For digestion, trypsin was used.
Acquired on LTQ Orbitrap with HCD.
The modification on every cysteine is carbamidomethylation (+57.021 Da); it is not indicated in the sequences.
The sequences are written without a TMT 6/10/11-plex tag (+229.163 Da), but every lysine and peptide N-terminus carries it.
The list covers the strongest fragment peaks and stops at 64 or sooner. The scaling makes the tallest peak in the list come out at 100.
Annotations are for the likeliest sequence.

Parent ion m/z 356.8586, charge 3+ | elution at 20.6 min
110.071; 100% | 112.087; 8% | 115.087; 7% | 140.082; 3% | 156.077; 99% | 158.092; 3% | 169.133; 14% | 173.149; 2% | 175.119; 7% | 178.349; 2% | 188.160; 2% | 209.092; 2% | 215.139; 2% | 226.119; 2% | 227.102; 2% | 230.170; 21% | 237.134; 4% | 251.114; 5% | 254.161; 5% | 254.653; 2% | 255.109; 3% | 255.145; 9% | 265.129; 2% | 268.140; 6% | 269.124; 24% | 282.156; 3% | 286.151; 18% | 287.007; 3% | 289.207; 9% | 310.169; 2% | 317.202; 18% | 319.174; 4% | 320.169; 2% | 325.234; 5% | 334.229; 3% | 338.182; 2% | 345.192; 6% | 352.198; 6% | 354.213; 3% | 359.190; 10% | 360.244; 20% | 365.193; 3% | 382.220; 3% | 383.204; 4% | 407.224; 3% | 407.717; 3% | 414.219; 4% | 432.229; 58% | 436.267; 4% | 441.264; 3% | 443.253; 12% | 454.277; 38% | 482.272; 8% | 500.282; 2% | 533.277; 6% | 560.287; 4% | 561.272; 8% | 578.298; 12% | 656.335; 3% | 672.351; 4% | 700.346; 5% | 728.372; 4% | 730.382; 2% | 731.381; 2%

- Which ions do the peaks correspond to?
  156.077 y1
255.145 y2
352.198 y3
254.653 y4++
319.174 y5++
317.202 b1
432.229 b2
561.272 b3
359.190 b4++
407.717 b5++
237.134 y2-H2O
310.169 y5-H2O++
414.219 b2-H2O
700.346 b4-NH3
289.207 a1
533.277 a3
254.161 RP internal
268.140 ER-H2O internal
286.151 ER internal
365.193 ERP-H2O internal
383.204 ERP internal
482.272 ERPV internal
110.071 imm. H
112.087 imm. R-NH3
230.170 intact tag

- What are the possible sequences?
  SDERPVH, secure